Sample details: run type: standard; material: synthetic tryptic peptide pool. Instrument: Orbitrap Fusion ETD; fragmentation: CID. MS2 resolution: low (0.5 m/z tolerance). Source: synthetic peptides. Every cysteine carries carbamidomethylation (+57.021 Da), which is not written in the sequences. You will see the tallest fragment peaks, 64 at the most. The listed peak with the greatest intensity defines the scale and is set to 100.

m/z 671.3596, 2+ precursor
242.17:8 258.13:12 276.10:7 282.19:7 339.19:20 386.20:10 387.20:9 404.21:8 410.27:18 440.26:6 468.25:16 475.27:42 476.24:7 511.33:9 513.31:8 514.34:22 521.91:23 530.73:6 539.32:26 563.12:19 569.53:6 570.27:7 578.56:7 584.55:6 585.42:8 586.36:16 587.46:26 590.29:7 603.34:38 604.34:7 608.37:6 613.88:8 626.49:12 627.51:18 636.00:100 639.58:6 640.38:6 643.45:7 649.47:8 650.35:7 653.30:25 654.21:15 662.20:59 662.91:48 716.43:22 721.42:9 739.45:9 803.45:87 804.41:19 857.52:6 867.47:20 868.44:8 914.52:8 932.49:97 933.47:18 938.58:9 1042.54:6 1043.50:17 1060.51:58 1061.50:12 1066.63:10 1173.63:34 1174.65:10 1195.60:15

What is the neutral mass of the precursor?
(m/z − 1.00728) × 2 = 1340.705 Da.

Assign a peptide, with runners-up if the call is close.
APLQESIQAQEK
P(correct): 99%

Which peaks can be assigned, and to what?
y2 +EK (276.10), y3 +Q (404.21), y4 +A (475.27), y5 +Q (603.34), y6 +I (716.43), y7 +S (803.45), y8 +E (932.49), y9 +Q (1060.51), y9(2+) (530.73), y10 +L (1173.63), y10(2+) (587.46), y11(2+) +P (636.00), b3 +APL (282.19), b4 +Q (410.27), b5 +E (539.32), b6 +S (626.49), b7 +I (739.45), b8 +Q (867.47), b9 +A (938.58), b10 +Q (1066.63), b11 +E (1195.60), y2-H2O (258.13), y3-H2O (386.20), y5-H2O (585.42), y5-NH3 (586.36), y8-H2O (914.52), y9-H2O (1042.54), y9-NH3 (1043.50), y9-H2O(2+) (521.91), b6-H2O (608.37), b7-H2O (721.42), a5 (511.33), parent-H2O(2+) (662.20), y4 iso1 (476.24), y5 iso1 (604.34), y7 iso1 (804.41), b8 iso1 (868.44), y8 iso1 (933.47), y9 iso1 (1061.50), y10 iso1 (1174.65)

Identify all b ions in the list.
b3, b4, b5, b6, b7, b8, b9, b10 and b11.